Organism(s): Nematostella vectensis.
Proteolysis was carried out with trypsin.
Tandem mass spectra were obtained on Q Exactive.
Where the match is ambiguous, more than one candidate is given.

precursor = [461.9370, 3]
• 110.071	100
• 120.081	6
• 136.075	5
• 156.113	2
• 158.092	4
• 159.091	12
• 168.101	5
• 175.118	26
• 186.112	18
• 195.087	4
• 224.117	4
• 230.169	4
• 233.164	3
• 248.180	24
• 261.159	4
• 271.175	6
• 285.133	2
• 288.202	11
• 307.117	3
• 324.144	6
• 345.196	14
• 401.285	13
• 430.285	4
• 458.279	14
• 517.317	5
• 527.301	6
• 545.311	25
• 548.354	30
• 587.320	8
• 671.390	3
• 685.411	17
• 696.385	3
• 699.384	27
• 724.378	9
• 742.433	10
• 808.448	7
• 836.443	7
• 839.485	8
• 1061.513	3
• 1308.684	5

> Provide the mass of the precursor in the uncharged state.
The m/z less the proton mass (1.00728), all multiplied by 3, is 1382.789 Da.

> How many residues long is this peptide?
It has 10 residues.

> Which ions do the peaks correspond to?
175.118 [y1 +R], 288.202 [y2 +I], 401.285 [y3 +L], 548.354 [y4 +F], 685.411 [y5 +H], 742.433 [y6 +G], 839.485 [y7 +P], 345.196 [b1 +[TMT6plex]-D], 458.279 [b2 +L], 545.311 [b3 +S], 699.384 [b5 +PG], 836.443 [b6 +H], 158.092 [y1-NH3], 271.175 [y2-NH3], 527.301 [b3-H2O], 430.285 [a2], 517.317 [a3], 671.390 [a5], 808.448 [a6], 195.087 [internal-GH], 233.164 [internal-FL-CO], 261.159 [internal-FL], 285.133 [internal-HF], 110.071 [imm(H)], 120.081 [imm(F)], 230.169 [cleaved tag]

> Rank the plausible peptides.
[TMT6plex]-DLSPGHFLIR - 99%

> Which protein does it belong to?
SH2 domain-containing protein (NEMVEDRAFT_v1g238125, A7RGQ1), residues 401 to 410.

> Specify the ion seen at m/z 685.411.
The peak at m/z 685.411 comes from y5, that is, the last 5 residues (HFLIR), charge 1+.